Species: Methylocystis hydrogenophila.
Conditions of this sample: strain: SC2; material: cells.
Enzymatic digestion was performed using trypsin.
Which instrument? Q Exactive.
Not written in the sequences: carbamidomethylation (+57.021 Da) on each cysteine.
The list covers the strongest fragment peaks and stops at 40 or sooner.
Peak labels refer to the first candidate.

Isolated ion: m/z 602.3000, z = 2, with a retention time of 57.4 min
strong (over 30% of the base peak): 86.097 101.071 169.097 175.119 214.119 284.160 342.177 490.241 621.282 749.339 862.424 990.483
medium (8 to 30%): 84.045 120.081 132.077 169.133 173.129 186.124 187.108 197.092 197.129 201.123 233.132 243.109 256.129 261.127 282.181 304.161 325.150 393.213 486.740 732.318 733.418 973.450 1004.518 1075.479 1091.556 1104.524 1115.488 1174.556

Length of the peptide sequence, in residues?
9 amino acid residues.

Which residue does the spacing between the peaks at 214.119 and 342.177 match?
Peak-to-peak difference 128.058; matches glutamine (Q), residue mass 128.059.

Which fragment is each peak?
749.34 = y5, 862.42 = y6, 621.28 = y4, 990.48 = y7, 214.12 = b2, 342.18 = b3, 101.07 = Q immonium, 86.10 = L/I immonium, 175.12 = y1, 490.24 = y3, 243.11 = internal NQ, 486.74 = y7-H2O++, 304.16 = y2, 197.09 = b2-NH3, 84.05 = E-H2O immonium, 732.32 = y5-NH3, 1104.52 = y8, 325.15 = b3-NH3, 186.12 = a2, 973.45 = y7-NH3

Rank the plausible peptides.
VNQLQMWER
Posterior probability: 99%

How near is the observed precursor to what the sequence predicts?
m/z calculated: 602.3006. Resulting error: -1.0 ppm.

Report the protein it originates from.
YARHG domain-containing protein (F7D13_08970, A0ABX6EJV8, Methylocystis rosea), residues 85 to 93 (shared; other genes: 1).

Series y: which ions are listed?
y1, y2, y3, y4, y5, y6, y7 and y8.

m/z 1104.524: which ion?
Identity of m/z 1104.524: y8 - the last 8 residues (NQLQMWER), charge 1+.